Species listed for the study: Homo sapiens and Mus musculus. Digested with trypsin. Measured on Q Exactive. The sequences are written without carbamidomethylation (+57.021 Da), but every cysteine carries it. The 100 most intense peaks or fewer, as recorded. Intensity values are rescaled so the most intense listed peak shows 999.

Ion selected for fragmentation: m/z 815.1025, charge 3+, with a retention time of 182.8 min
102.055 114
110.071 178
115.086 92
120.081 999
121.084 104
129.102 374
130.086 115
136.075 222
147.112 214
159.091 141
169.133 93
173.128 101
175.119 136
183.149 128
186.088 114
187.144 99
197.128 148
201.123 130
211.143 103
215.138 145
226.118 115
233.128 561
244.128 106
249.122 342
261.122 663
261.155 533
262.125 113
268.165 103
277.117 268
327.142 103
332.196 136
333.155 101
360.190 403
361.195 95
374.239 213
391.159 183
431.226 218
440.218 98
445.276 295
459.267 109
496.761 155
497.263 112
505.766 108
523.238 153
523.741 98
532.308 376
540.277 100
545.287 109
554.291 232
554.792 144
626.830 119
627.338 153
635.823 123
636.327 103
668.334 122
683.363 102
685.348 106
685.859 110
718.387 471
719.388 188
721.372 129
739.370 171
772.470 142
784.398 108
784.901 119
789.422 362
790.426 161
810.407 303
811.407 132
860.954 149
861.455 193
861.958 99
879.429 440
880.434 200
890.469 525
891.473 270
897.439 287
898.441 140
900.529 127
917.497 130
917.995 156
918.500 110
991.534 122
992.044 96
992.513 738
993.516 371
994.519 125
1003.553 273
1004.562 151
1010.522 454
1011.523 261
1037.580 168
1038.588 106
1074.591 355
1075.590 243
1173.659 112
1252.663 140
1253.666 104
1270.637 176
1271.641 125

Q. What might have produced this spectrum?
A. SLTHTQAASLPYVALTAWSAINK
How sure: 99%

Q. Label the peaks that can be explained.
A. 110.071 immonium H, 129.102 y1-H2O, 130.086 y1-NH3, 136.075 immonium Y, 147.112 y1, 159.091 immonium W, 173.128 a2, 183.149 internal LP-CO, 187.144 internal LT-CO, 197.128 internal LT-H2O, 201.123 b2, 211.143 internal LP, 215.138 internal LT, 233.128 internal PY-CO, 244.128 y2-NH3, 261.122 internal PY, 261.155 y2, 262.125 internal PY 13C, 360.190 internal PYV, 361.195 internal PYV 13C, 374.239 y3, 431.226 internal PYVA, 440.218 b9-H2O++, 445.276 y4, 496.761 b10-H2O++, 497.263 b10-H2O++ 13C, 505.766 b10++, 532.308 y5, 540.277 b5, 545.287 b11-H2O++, 554.291 b11++, 554.792 b11++ 13C, 635.823 b12++, 636.327 b12++ 13C, 668.334 b6, 718.387 y6, 719.388 y6 13C, 739.370 b7, 789.422 y7, 790.426 y7 13C, 810.407 b8, 811.407 b8 13C, 879.429 b9-H2O, 880.434 b9-H2O 13C, 890.469 y8, 891.473 y8 13C, 897.439 b9, 898.441 b9 13C, 992.513 b10-H2O, 993.516 b10-H2O 13C, 994.519 b10-H2O 13C2, 1003.553 y9, 1004.562 y9 13C, 1010.522 b10, 1011.523 b10 13C, 1074.591 y10, 1075.590 y10 13C, 1173.659 y11, 1270.637 b12, 1271.641 b12 13C

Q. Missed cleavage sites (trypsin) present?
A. None were missed.

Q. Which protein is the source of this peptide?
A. NAD(P)H oxidoreductase RTN4IP1, mitochondrial (RTN4IP1, Q8WWV3, Homo sapiens), residues 172 to 194 (not unique: other genes encoding it, 1).

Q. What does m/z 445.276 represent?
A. m/z 445.276 is labelled y4, which refers to the last 4 residues (AINK), charge 1+.